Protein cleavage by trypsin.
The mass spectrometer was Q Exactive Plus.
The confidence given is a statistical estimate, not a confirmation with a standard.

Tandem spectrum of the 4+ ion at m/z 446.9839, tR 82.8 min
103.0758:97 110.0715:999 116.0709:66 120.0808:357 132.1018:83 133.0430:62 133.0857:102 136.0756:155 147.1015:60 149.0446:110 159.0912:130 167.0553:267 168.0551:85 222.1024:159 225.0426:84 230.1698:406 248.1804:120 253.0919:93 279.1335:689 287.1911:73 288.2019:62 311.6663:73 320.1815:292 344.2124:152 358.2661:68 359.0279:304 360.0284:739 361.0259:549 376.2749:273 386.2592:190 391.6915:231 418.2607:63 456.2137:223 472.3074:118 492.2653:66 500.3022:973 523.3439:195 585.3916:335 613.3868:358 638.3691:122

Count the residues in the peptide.
10 residues.

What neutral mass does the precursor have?
Mass (neutral) 1783.906 Da, computed as (m/z − 1.00728) × 4.

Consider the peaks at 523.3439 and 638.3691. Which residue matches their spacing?
Measured gap 115.0252 versus residue mass 115.0269: a match to aspartate (D).

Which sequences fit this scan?
[+229.1629]-NWHDEVHDFK[+229.1629]
Confidence: confident, 99%

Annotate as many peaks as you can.
110.0715 -> immonium H | 120.0808 -> immonium F | 159.0912 -> immonium W | 230.1698 -> tag ion | 344.2124 -> b1 | 358.2661 -> y1-H2O | 376.2749 -> y1 | 391.6915 -> b4 2+ | 456.2137 -> b5 2+ | 523.3439 -> y2 | 638.3691 -> y3

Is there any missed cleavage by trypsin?
The peptide contains none.